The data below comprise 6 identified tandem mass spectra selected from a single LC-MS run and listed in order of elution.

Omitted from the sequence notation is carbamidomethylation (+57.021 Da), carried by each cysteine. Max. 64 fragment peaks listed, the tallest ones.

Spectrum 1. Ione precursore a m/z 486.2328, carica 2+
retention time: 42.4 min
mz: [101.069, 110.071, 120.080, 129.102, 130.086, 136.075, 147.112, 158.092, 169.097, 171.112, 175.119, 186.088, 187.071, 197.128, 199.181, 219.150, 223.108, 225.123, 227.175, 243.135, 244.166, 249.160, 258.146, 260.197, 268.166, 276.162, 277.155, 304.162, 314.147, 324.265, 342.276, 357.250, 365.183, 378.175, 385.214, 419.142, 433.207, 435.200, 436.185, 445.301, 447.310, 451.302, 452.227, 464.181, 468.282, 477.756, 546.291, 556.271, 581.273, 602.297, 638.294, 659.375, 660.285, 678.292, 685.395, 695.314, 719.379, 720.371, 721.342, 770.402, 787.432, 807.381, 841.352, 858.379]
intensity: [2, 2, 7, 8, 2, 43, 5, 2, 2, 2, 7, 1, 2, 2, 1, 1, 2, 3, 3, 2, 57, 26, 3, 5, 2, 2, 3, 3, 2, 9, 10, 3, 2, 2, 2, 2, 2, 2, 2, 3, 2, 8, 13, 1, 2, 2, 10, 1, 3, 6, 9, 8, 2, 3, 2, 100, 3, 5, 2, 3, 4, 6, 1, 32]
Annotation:
y1 +R 175.119
y4 +GYG 452.227
y5 +E 581.273
y6 +G 638.294
y7 +G 695.314
y8 +Y 858.379
b2 +LY 277.155
y1-17 158.092
y3-17 378.175
y4-17 435.200
y7-17 678.292
y8-17 841.352
a2 249.160
int. GE 187.071
immonium Y 136.075
Peptide: LYGGEGYGR
ID confidence: firm
Modifications: none
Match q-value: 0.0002
Residues whose order the peaks leave open: G6-G8

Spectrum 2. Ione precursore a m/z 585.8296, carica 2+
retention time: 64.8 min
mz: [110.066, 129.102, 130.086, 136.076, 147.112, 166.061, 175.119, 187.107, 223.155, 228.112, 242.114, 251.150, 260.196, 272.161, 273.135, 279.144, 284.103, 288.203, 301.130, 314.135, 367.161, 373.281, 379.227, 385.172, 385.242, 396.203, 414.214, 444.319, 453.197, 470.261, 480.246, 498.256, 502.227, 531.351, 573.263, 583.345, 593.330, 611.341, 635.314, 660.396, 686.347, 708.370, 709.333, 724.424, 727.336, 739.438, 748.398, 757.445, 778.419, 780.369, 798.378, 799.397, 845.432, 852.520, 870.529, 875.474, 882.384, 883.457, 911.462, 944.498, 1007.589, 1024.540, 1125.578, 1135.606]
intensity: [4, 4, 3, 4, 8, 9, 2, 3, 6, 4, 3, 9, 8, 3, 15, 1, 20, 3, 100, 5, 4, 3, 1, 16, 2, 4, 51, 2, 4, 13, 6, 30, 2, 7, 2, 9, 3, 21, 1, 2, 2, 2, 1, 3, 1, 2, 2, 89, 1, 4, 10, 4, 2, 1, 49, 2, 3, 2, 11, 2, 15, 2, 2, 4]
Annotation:
y1 +K 147.112
y2 +I 260.196
y3 +I 373.281
y4 +A 444.319
y5 +S 531.351
y6 +E 660.396
y7 +P 757.445
y7^2 379.227
y8 +L 870.529
y9 +H 1007.589
b2 +YH 301.130
b3 +L 414.214
b6 +PES 727.336
b7 +A 798.378
b8 +I 911.462
b9 +I 1024.540
y1-18 129.102
y1-17 130.086
y7-18 739.438
y8-18 852.520
b3-18 396.203
b6-18 709.333
b7-18 780.369
a2 273.135
int. HL-28 223.155
int. HL 251.150
int. SAI 272.161
int. PES 314.135
int. PESA 385.172
int. SAII 385.242
int. PESAI 498.256
int. PESAII 611.341
immonium Y 136.076
Peptide: YHLPESAIIK
ID confidence: firm
Modifications: none
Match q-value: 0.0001
Residues whose order the peaks leave open: none

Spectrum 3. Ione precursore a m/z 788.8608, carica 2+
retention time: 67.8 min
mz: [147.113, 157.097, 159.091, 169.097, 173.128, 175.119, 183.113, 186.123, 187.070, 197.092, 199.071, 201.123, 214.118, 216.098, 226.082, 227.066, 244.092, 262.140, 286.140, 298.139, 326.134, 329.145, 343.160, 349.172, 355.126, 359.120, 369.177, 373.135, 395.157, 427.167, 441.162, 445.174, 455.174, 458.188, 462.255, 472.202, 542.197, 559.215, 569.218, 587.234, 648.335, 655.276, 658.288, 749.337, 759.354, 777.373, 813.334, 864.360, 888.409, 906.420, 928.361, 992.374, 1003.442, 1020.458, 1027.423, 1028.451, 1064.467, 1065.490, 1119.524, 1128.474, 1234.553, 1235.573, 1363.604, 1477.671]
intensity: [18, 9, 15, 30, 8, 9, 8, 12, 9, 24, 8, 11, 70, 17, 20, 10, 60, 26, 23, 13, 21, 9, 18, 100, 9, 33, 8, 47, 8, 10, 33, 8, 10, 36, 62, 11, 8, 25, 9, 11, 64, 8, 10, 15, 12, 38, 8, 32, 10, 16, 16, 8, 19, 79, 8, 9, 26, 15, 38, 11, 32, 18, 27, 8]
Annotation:
y1 +K 147.113
y2 +D 262.140
y3 +S 349.172
y4 +L 462.255
y5 +W 648.335
y6 +E 777.373
y7 +E 906.420
y8 +N 1020.458
y9 +V 1119.524
y10 +D 1234.553
y11 +E 1363.604
b2 +VN 214.118
b3 +E 343.160
b4 +D 458.188
y7-18 888.409
y8-17 1003.442
b2-17 197.092
b3-17 326.134
b4-17 441.162
a2 186.123
int. LS-28 173.128
int. LS-18 183.113
int. LS 201.123
int. NE-28 216.098
int. NE-18 226.082
int. NE 244.092
int. DVN 329.145
int. NEE-18 355.126
int. NED 359.120
int. NEE 373.135
int. EEW 445.174
int. VNEE 472.202
int. NEEW 559.215
immonium W 159.091
Peptide: VNEDVNEEWLSDK
ID confidence: firm
Modifications: none
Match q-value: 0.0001
Residues whose order the peaks leave open: V1-N2

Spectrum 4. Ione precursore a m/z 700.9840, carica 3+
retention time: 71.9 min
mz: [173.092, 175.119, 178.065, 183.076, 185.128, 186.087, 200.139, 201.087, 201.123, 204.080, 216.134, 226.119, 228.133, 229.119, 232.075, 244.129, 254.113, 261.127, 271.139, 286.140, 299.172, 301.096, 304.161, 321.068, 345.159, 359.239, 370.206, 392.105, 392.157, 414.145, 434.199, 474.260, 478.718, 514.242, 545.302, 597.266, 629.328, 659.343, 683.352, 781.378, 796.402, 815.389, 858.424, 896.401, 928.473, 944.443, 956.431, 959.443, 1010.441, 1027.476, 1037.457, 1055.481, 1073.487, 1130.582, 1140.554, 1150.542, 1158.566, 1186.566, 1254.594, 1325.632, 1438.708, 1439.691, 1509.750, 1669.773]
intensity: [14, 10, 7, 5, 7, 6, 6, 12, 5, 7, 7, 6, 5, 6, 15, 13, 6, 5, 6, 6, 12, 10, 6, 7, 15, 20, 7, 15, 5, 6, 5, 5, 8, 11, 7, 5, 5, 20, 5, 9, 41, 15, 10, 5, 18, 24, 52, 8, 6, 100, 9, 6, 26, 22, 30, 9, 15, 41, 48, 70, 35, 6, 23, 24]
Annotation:
y1 +R 175.119
y3 +LA 359.239
y4 +D 474.260
y5 +A 545.302
y6 +N 659.343
y7 +H 796.402
y8 +C 956.431
y8^2 478.718
y9 +A 1027.476
y9^2 514.242
y10 +I 1140.554
y11 +N 1254.594
y12 +A 1325.632
y13 +L 1438.708
y14 +A 1509.750
y15 +C 1669.773
b2 +EA 201.087
y4-17^2 229.119
y9-17 1010.441
b2-18 183.076
b3-18 254.113
b4-18 414.145
a2 173.092
a3 244.129
int. AL 185.128
int. AN 186.087
int. NI-28 200.139
int. AC-28 204.080
int. NI 228.133
int. AC 232.075
int. LAN 299.172
int. CC 321.068
int. CAL 345.159
int. ALAN 370.206
int. ACC 392.105
Peptide: EAACCALANIACHNADLAR
ID confidence: firm
Modifications: only the fixed ones
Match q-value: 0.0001
Residues whose order the peaks leave open: E1-A2, A3-C4, L17-A18

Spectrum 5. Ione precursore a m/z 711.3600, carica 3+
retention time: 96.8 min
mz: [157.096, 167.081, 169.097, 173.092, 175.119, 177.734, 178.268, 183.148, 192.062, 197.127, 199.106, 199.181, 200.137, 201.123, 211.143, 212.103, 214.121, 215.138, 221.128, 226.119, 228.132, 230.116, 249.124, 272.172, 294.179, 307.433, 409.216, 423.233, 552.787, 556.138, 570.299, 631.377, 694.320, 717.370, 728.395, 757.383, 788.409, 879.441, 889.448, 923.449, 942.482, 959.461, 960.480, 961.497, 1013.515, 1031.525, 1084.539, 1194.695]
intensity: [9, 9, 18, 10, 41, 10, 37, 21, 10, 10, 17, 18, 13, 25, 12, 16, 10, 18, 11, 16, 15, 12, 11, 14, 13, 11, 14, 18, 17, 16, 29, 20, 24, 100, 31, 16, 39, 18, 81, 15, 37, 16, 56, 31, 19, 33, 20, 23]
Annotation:
y1 +R 175.119
y3 +TF 423.233
y4 +F 570.299
y5 +F 717.370
y6 +A 788.409
y7 +T 889.448
y8 +A 960.480
y9 +A 1031.525
b7 757.383
b9 +TT 959.461
y8-18 942.482
y9-18 1013.515
y10-18 1084.539
int. TA 173.092
int. FT-28 221.128
int. FT 249.124
Peptide: IKVDEDGTTAAAATAFFTFR
ID confidence: firm
Modifications: none
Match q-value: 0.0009
Residues whose order the peaks leave open: I1-G7, T18-F19

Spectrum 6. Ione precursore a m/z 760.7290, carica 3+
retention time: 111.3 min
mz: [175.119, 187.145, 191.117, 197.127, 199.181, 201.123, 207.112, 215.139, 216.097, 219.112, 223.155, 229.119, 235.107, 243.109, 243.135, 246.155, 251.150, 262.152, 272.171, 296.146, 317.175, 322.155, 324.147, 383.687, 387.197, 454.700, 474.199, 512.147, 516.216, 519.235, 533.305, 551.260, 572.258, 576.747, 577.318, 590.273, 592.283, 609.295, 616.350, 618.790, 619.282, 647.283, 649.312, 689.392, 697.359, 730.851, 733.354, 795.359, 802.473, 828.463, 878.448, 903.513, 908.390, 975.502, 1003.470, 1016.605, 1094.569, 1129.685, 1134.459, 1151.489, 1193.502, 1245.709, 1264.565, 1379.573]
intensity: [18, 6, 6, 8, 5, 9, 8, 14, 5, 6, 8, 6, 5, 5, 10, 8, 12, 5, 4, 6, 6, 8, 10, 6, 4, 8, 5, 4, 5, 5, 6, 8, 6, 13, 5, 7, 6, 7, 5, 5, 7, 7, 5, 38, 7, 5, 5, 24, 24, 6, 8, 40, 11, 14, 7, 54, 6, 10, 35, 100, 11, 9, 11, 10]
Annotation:
y1 +R 175.119
y2 +S 262.152
y6 689.392
y7 +L 802.473
y8 +T 903.513
y9 +L 1016.605
y10 +I 1129.685
b2 +HL 251.150
b5 +DSH 590.273
b6 +G 647.283
b6^2 324.147
b8 +FN 908.390
b8^2 454.700
b10 +QD 1151.489
b11 +I 1264.565
b5-18 572.258
b10-17 1134.459
b13-18^2 730.851
a2 223.155
int. LT-28 187.145
int. LT-18 197.127
int. LD-28 201.123
int. LT 215.139
int. TN 216.097
int. LD 229.119
int. NQ 243.109
Peptide: HLDSHGFNQDILTLLTNVSR
ID confidence: firm
Modifications: none
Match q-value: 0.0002
Residues whose order the peaks leave open: H1-L2, D3-H5, F7-N8, Q9-D10, L15-V18

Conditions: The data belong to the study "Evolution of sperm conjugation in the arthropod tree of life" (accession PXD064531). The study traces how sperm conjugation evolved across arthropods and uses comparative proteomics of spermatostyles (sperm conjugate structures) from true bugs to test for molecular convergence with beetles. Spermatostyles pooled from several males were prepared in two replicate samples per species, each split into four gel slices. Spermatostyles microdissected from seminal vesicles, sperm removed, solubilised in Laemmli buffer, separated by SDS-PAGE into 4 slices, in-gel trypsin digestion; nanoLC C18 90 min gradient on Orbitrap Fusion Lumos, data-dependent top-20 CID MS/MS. The sample: organism: Cuerna striata; material: spermatostyles (pooled from several males); extract: SDS-PAGE gel slice, in-gel tryptic digest; fraction: gel slice 3. Peptides were generated by digestion with trypsin. Analysis was carried out on Orbitrap Fusion Lumos.